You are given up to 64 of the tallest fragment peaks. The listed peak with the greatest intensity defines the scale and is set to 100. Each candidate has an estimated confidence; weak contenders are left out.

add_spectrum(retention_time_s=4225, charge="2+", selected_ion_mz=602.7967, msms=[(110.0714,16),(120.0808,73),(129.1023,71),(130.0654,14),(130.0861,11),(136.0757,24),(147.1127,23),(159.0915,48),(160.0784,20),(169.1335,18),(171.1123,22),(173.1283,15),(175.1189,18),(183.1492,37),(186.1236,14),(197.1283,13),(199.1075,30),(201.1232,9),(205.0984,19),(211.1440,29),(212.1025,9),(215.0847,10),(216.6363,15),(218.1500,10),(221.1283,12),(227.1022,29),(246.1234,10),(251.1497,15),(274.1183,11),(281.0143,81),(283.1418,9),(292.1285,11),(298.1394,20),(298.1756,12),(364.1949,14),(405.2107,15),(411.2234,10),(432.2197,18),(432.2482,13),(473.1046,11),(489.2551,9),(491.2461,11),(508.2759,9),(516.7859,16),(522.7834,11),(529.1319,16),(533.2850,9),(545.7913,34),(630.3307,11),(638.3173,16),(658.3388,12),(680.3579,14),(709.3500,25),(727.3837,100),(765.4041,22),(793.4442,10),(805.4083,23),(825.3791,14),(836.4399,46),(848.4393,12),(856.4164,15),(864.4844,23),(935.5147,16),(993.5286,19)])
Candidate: FGSWPNLNNR (0.99)
Modifications: none
Precursor error: +0.3 ppm
Taxon: Phaffia rhodozyma
Peptide ends: one end was not made by the enzyme
Fragment assignments: 175.1189 y1 +R; 630.3307 y5; 727.3837 y6 +P; 364.1949 y6^2; 205.0984 b2 +FG; 292.1285 b3 +S; 274.1183 b3-H2O; 120.0808 imm F; 159.0915 imm W

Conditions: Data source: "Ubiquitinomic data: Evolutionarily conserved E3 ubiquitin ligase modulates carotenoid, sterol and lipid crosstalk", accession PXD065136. Material from Phaffia rhodozyma was analysed. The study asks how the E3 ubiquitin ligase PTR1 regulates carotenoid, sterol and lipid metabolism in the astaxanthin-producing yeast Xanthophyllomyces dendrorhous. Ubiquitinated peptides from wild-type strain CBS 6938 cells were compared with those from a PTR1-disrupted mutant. Proteins were subjected to digestion with trypsin. Spectra were acquired by HCD fragmentation; the instrument was Q Exactive HF-X.